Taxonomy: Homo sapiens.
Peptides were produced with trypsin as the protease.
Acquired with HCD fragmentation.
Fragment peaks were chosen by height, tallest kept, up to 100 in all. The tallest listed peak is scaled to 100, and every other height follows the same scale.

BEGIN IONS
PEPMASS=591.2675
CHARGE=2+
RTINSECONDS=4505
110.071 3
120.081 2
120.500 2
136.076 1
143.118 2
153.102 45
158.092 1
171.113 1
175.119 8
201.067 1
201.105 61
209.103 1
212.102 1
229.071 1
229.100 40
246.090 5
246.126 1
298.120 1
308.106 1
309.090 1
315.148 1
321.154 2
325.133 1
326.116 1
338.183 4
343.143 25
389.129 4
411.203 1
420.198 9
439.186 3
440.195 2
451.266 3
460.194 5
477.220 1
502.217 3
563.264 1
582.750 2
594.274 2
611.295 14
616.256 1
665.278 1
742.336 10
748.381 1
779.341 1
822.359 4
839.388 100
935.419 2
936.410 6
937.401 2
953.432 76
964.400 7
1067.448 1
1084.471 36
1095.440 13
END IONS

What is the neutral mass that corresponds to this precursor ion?
From (m/z − 1.00728) × 2 we get 1180.520 Da.

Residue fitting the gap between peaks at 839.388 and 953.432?
The step is 114.044; asparagine (N) has residue mass 114.043 and matches it.

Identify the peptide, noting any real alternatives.
PMNPMC[Carbamidomethyl]IYR
Conf.: almost certain

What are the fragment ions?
{"175.119": "y1", "338.183": "y2", "451.266": "y3", "611.295": "y4", "742.336": "y5", "839.388": "y6", "420.198": "y6^2", "953.432": "y7", "477.220": "y7^2", "1084.471": "y8", "229.100": "b2", "343.143": "b3", "440.195": "b4", "158.092": "y1-NH3", "321.154": "y2-NH3", "594.274": "y4-NH3", "822.359": "y6-NH3", "936.410": "y7-NH3", "1067.448": "y8-NH3", "325.133": "b3-H2O", "326.116": "b3-NH3", "201.105": "a2", "315.148": "a3", "582.750": "precursor-NH3^2", "212.102": "internal-NP", "246.090": "internal-MN", "389.129": "internal-PMC[Carbamidomethyl]", "502.217": "internal-PMC[Carbamidomethyl]I", "665.278": "internal-PMC[Carbamidomethyl]IY", "136.076": "immonium Y"}

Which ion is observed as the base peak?
m/z 839.388 is due to y6, that is, the last 6 residues (PMCIYR), charge 1+.